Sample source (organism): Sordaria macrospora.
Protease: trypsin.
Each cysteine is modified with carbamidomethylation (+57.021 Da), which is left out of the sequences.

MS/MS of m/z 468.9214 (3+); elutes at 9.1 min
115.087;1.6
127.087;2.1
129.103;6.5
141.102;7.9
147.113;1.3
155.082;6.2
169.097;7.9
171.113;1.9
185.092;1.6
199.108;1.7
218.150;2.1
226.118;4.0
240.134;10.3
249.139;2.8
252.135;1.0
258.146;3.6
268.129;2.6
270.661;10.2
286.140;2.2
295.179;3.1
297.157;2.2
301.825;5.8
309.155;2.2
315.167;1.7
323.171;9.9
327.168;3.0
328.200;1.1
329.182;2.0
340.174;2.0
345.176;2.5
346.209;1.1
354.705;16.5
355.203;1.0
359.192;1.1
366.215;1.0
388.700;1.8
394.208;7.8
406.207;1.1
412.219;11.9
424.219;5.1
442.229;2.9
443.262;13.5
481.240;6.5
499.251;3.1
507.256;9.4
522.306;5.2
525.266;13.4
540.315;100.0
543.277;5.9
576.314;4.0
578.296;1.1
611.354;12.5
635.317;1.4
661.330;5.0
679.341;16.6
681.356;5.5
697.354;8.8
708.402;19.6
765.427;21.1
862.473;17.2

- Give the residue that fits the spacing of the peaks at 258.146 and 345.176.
  The gap amounts to 87.030; the matching residue is serine (S) at residue mass 87.032.

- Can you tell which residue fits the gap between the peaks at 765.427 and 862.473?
  The interval measures 97.046 and matches proline (P), residue mass 97.053.

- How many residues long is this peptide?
  It contains 14 residues.

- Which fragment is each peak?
  147.113,y1+ +K
218.150,y2+ +A
346.209,y3+ +Q
443.262,y4+ +P
540.315,y5+ +P
270.661,y5++
611.354,y6+ +A
708.402,y7+ +P
354.705,y7++
765.427,y8+ +G
862.473,y9+ +P
258.146,b2+ +EK
345.176,b3+ +S
442.229,b4+ +P
543.277,b5+ +T
697.354,b7+ +PG
129.103,y1-H2O+
328.200,y3-H2O+
329.182,y3-NH3+
240.134,b2-H2O+
327.168,b3-H2O+
424.219,b4-H2O+
525.266,b5-H2O+
679.341,b7-H2O+
340.174,b7-H2O++
388.700,b8-H2O++
127.087,int(PG-CO)
141.102,int(PA-CO)
155.082,int(PG)
169.097,int(PA)
171.113,int(PT-CO)
185.092,int(SP)
199.108,int(PT)
226.118,int(PQ)
252.135,int(PGP)
268.129,int(SPT-H2O)
286.140,int(SPT)
297.157,int(PQA)
323.171,int(PPQ)
394.208,int(APPQ)

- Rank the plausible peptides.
  #1 EKSPTPGPAPPQAK (prob. 0.99)